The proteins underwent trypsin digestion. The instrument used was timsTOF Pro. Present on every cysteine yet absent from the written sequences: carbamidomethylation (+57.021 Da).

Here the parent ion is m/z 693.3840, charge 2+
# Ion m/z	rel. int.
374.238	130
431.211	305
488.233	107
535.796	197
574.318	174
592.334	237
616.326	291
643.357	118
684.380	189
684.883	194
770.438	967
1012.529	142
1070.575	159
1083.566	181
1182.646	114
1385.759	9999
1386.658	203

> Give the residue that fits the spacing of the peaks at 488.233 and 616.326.
Gap of 128.093 observed, consistent with residue mass 128.095 for lysine (K).

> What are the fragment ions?
374.238 y4
574.318 y6 +AE
770.438 y8 +PV
1070.575 y11 +DGK
535.796 y11++
592.334 y12++ +L
431.211 b4
488.233 b5 +G
616.326 b6 +K
1012.529 b10
1083.566 b11 +A
1182.646 b12 +V
684.380 precursor-H2O++
1385.759 precursor
684.883 precursor-H2O++ 13C

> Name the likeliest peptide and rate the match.
TTLDGKPVAEAVGK [99%]